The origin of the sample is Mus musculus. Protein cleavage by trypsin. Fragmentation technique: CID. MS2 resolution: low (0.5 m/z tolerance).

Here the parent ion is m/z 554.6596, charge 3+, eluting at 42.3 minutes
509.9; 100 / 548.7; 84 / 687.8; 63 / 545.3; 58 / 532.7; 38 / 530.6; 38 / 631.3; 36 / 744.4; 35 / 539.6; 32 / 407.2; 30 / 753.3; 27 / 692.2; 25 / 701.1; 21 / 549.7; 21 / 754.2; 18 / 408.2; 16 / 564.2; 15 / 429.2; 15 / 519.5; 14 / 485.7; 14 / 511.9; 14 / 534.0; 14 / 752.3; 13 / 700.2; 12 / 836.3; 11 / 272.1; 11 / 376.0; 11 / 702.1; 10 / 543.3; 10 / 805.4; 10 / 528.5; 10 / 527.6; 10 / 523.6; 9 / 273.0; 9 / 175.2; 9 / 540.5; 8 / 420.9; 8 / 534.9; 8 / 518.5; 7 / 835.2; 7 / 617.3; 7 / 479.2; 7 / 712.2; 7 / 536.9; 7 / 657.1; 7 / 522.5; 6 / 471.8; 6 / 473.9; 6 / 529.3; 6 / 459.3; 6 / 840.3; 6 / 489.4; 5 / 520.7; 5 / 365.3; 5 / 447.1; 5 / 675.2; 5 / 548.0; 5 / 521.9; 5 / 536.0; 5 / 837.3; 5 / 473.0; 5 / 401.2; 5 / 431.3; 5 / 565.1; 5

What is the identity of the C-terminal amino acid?
R (arginine).

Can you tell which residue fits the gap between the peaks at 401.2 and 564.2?
The interval measures 163.0 and matches tyrosine (Y), residue mass 163.1.

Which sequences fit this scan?
(tmt)-RQTNQLQYLLR
Probability: 0.99

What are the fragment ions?
precursor-H2O^3 at 548.7, b9^2 at 687.8, b8^2 at 631.3, b10^2 at 744.4, y4 at 564.2, b5^2 at 429.2, b6^2 at 485.7, y6 at 805.4, y1 at 175.2, b4^2 at 365.3, y3 at 401.2, y4 M+1 at 565.1

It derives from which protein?
Bromodomain-containing protein 4 (Brd4, Q9ESU6), residues 58 to 68.

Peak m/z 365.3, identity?
Peak m/z 365.3 -> b4^2: the first 4 residues (RQTN), charge 2+.